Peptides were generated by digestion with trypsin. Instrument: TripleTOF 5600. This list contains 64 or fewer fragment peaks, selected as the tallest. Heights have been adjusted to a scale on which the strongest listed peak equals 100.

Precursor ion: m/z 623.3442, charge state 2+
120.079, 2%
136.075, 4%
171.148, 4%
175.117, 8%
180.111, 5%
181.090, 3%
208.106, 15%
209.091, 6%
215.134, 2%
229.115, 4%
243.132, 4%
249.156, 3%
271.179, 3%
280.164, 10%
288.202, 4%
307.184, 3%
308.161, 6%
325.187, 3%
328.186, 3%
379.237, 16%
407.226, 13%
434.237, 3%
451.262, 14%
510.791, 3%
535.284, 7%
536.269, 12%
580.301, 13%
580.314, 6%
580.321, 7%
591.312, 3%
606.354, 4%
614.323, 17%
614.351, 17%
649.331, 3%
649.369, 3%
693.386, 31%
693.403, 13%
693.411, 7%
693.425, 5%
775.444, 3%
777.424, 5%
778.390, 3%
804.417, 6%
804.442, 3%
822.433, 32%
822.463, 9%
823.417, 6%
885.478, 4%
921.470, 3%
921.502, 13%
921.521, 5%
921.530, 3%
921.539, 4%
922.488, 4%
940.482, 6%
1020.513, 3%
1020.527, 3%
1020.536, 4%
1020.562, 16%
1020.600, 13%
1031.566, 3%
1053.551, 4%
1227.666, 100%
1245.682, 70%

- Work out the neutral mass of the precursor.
  Take the m/z, subtract 1.00728, multiply what remains by 2, and you get 1244.674 Da.

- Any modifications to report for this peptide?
  Nope.

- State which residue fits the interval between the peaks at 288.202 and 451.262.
  The distance between the peaks is 163.060, which fits the residue mass of tyrosine (Y), 163.063.

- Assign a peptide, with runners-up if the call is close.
  * QPVVELEYLR	0.99

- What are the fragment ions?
  136.075: immonium Y
175.117: y1
208.106: b2-18
209.091: b2-17
271.179: y2-17
288.202: y2
308.161: b3-17
325.187: b3
328.186: int VVE
407.226: b4-17
434.237: y3-17
451.262: y3
510.791: y8^2
535.284: b5-18
536.269: b5-17
580.314: y4
614.351: parent-18^2
649.369: b6-17
693.386: y5
777.424: b7-18
778.390: b7-17
804.417: y6-18
822.433: y6
921.502: y7
940.482: b8-18
1020.562: y8
1053.551: b9-18
1245.682: parent

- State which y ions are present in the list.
  y1, y2, y3, y4, y5, y6, y7 and y8.

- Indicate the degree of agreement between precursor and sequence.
  Computed m/z 623.3455, giving -2.1 ppm error.